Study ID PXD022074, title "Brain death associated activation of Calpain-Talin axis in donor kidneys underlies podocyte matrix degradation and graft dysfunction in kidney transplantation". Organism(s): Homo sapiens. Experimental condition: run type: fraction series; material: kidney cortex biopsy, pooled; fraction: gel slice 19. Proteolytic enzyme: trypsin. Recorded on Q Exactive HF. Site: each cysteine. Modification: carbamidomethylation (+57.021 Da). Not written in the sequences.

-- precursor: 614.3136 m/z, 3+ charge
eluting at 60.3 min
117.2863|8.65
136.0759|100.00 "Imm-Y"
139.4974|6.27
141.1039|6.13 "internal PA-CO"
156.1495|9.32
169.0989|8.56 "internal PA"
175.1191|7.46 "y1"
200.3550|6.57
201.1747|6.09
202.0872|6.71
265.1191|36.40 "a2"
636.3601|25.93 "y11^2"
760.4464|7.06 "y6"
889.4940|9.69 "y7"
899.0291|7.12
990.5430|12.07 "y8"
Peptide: YEGGYPALTEVMNKLR, probability 90%
Theoretical neutral mass: 1839.9189 Da; Bonds covered: 5 of 15; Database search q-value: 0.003; From protein: Protein NipSnap homolog 2 (NIPSNAP2, O75323); Organism: Homo sapiens